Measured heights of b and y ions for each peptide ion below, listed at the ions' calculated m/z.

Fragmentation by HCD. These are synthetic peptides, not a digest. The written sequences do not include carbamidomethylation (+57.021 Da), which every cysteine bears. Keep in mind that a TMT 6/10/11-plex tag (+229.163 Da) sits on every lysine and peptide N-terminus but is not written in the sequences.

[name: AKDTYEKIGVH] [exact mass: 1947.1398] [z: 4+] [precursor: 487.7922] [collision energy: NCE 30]
#m/z, int, ion
156.077, 595, y1
255.145, 42, y2
312.167, 42, y3
387.250, 149, b3^2
425.251, 21, y4
437.774, 42, b4^2
508.639, 234, b7^3
519.305, 42, b5^2
546.334, 128, b8^3
565.341, 808, b9^3
583.827, 21, b6^2
588.335, 21, y8^2
598.364, 999, b10^3

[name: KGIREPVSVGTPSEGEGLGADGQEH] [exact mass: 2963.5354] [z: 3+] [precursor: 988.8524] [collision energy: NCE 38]
#m/z, int, ion
156.077, 999, y1
285.119, 200, y2
379.270, 10, b3^2
413.178, 10, y3
457.321, 50, b4^2
470.199, 240, y4
521.842, 50, b5^2
570.369, 20, b6^2
585.226, 80, y5
587.428, 70, b1
619.903, 40, b7^2
644.450, 10, b2
656.263, 40, y6
663.419, 90, b8^2
712.953, 50, b9^2
713.285, 110, y7
741.464, 110, b10^2
757.534, 30, b3
791.988, 150, b11^2
826.369, 20, y8
840.514, 10, b12^2
883.390, 50, y9
884.030, 40, b13^2
948.551, 80, b14^2
977.062, 40, b15^2
1041.583, 90, b16^2
1070.094, 120, b17^2
1126.636, 30, b18^2
1155.147, 50, b19^2
1190.665, 20, b20^2
1238.798, 20, b7
1248.179, 60, b21^2
1276.690, 20, b22^2
1340.719, 10, b23^2
1424.899, 10, b9
1582.968, 20, b11

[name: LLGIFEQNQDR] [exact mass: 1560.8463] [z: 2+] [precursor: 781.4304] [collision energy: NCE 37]
#m/z, int, ion
175.119, 869, y1
290.146, 50, y2
343.254, 999, b1
418.204, 60, y3
456.338, 480, b2
513.360, 539, b3
532.247, 70, y4
626.444, 619, b4
660.306, 350, y5
773.512, 300, b5
789.349, 130, y6
902.555, 350, b6
936.417, 320, y7
1030.613, 160, b7
1049.501, 130, y8
1106.522, 679, y9
1144.656, 90, b8
1219.607, 749, y10
1272.715, 20, b9
1387.742, 260, b10

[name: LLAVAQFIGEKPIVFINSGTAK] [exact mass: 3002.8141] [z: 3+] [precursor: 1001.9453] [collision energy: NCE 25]
#m/z, int, ion
806.457, 166, y6
815.011, 999, b11^2
867.040, 333, y12^2
920.079, 166, b13^2
960.072, 333, y14^2
969.613, 333, b14^2
1043.147, 166, b15^2
1066.609, 166, y8
1085.692, 166, b8
1099.689, 333, b16^2
1189.696, 333, y18^2
1274.749, 166, y20^2
1331.291, 166, y21^2
1375.815, 500, y11

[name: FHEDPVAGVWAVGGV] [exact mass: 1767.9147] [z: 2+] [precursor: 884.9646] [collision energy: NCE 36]
#m/z, int, ion
118.086, 30, y1
175.108, 40, y2
232.129, 60, y3
331.198, 30, y4
377.239, 50, b1
402.235, 10, y5
513.266, 260, b7^2
514.298, 70, b2
541.777, 999, b8^2
591.311, 160, b9^2
643.340, 70, b3
684.351, 50, b10^2
719.869, 200, b11^2
758.367, 500, b4
855.420, 30, b5
954.488, 80, b6
1025.525, 50, b7
1082.547, 130, b8
1181.615, 140, b9
1367.695, 10, b10